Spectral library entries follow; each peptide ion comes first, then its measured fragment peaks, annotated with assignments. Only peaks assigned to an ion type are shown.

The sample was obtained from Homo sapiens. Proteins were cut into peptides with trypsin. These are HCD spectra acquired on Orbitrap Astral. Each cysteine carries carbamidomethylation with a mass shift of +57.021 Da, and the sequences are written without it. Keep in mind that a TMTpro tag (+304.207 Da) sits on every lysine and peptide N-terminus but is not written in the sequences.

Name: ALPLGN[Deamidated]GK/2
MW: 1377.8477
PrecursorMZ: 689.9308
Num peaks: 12
348.26 8 a1
376.25 100 b1
445.77 11 y6^2
451.32 23 y1
489.33 50 b2
502.31 14 y7^2
508.34 74 y2
623.37 9 y3
699.48 11 b4
871.52 22 b6
890.53 21 y6
1003.61 26 y7
ID confidence: confident, 99%

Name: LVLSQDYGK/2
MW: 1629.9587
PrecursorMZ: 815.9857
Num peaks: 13
305.22 100 whole tag
390.30 16 a1
418.30 86 b1
451.32 37 y1
508.35 34 y2
517.37 72 b2
671.40 35 y3
717.49 26 b4
768.42 33 y4-H2O
960.57 23 b6
1001.52 22 y6
1123.62 24 b7
1213.67 47 y8
ID confidence: confident, 99%

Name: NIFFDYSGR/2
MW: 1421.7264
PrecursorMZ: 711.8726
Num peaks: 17
112.09 22 immonium R-NH3
120.08 83 immonium F
136.08 29 immonium Y
158.09 32 y1-NH3
175.12 39 y1
215.11 11 y2-NH3
305.21 16 whole tag
419.26 47 b1
464.23 12 y4-H2O
465.21 22 y4-NH3
482.24 100 y4
532.34 32 b2
597.27 11 y5
679.41 22 b3
826.47 11 b4
941.51 45 b5
1004.49 10 y8
ID confidence: confident, 99%

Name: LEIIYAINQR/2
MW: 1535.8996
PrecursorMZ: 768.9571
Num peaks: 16
136.07 58 immonium Y
158.09 17 y1-NH3
175.12 78 y1
303.18 37 y2
305.21 50 whole tag
390.30 36 a1
400.19 19 y3-NH3
418.30 34 b1
547.34 45 b2
601.34 17 y5
660.43 29 b3
764.41 24 y6
773.52 90 b4
877.50 19 y7
990.58 64 y8
1119.62 100 y9
ID confidence: confident, 99%

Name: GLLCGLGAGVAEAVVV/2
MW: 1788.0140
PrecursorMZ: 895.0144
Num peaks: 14
199.14 13 y2-H2O
228.13 42 internal GLG
272.12 12 internal AEA
475.32 20 b2
588.40 57 b3
748.43 21 b4
805.46 100 b5
890.55 13 a6
918.54 15 b6
975.56 39 b7
1046.60 18 b8
1103.62 68 b9
1174.68 14 a10
1202.69 12 b10
ID confidence: confident, 99%